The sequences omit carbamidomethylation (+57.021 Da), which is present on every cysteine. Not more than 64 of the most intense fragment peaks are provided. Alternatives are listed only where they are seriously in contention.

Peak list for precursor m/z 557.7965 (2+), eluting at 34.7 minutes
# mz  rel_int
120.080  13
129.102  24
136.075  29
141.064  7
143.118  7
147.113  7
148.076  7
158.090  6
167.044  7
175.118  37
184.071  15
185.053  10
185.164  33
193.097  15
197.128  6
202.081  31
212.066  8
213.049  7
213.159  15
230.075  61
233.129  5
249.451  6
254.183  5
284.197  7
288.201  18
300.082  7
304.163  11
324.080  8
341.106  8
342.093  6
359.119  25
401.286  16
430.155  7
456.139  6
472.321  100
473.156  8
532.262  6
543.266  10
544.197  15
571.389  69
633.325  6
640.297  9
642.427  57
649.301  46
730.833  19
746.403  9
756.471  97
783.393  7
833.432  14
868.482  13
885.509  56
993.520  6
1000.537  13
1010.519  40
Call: NDENAVALLR (0.99)
Molecular formula: C46H79N15O17; Calculated mass: 1113.5778 Da; Precursor error: +0.5 ppm; Intensity explained: 62%; Protein: SWIM-type domain-containing protein (ebax-1, Q21875)
Peak annotations: 158.090 y1-17; 175.118 y1; 202.081 a2; 212.066 b2-18; 213.049 b2-17; 230.075 b2; 284.197 internal-VAL; 288.201 y2; 341.106 b3-18; 342.093 b3-17; 359.119 b3; 401.286 y3; 430.155 internal-DENA; 472.321 y4; 473.156 b4; 544.197 b5; 571.389 y5; 642.427 y6; 756.471 y7; 868.482 y8-17; 885.509 y8; 1000.537 y9

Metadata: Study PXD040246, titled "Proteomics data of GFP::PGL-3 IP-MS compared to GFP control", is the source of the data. Sampled organism(s): Caenorhabditis elegans. Sample conditions: material: embryos; treatment: heat stress (26 °C); extract: GFP-Trap immunoprecipitation. Proteins were subjected to digestion with trypsin. Mass spectrometer: Orbitrap Exploris 480. Fragmentation method: HCD.